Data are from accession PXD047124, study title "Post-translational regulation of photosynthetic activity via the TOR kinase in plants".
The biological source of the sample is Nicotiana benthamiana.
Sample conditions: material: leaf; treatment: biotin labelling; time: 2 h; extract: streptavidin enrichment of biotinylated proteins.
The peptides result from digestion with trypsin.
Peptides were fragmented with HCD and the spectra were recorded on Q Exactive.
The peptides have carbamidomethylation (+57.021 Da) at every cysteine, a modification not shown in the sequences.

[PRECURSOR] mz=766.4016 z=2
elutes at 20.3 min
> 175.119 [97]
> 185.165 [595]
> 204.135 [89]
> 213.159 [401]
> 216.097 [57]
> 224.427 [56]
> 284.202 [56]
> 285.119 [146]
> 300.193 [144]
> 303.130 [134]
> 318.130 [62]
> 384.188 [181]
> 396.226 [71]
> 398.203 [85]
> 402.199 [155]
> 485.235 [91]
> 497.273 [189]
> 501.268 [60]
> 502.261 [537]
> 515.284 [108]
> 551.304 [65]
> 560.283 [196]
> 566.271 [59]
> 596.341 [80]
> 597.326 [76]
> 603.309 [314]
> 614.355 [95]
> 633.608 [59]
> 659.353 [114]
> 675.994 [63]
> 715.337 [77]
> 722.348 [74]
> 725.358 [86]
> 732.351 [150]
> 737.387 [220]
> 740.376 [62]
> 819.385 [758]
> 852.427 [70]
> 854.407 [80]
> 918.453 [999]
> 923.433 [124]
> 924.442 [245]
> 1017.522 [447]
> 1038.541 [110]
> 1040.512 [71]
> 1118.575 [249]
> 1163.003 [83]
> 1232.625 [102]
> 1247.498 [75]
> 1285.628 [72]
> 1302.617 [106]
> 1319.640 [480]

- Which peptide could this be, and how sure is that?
  VLSNTVVSETPSGNK, probability 99%

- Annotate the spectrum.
  a2 = 185.17; b2 = 213.16; int NT = 216.10; int SNT-H2O = 285.12; b3 = 300.19; int SNT = 303.13; int SET = 318.13; b4-H2O = 396.23; int SNTV = 402.20; y5-NH3 = 485.24; b5-H2O = 497.27; y5 = 502.26; b5 = 515.28; b6-H2O = 596.34; b6-NH3 = 597.33; y6 = 603.31; b6 = 614.36; y7-NH3 = 715.34; y7 = 732.35; y8 = 819.39; y9 = 918.45; y10 = 1017.52; y11 = 1118.58; y12 = 1232.63; y13-NH3 = 1302.62; y13 = 1319.64

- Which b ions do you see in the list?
  b2, b3, b5 and b6.

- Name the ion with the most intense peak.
  m/z 918.453 corresponds to y9, i.e. the last 9 residues (VSETPSGNK), charge 1+.